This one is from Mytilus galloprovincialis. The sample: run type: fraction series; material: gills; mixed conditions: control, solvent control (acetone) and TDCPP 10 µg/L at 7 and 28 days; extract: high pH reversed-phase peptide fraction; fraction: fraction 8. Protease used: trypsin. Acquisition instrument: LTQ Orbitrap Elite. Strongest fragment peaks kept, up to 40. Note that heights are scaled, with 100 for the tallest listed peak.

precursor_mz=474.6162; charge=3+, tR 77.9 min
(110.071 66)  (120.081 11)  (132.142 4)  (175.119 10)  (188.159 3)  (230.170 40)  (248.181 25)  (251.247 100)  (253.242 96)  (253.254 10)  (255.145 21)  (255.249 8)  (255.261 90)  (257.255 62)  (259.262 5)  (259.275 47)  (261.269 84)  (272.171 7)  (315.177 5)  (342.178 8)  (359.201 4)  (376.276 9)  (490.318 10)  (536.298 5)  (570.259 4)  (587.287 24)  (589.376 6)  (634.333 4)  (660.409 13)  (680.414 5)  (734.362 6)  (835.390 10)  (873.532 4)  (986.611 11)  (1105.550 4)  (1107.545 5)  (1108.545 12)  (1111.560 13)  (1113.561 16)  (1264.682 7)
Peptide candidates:
1. (tmt)-K(tmt)TFPMSPR [probable, 90%]
Molecular formula: C59[13C]8H110N14[15N]2O15S; Precursor error: +0.1 ppm; Measured neutral mass: 1420.827 Da; Order not shown by the fragments: K1-T2, P4-M5
Fragment matches: imm F 120.081; y1 175.119; whole tag 230.170; y2-NH3 255.145; y2 272.171; y3-NH3 342.178; y3 359.201; y5 587.287; y6 734.362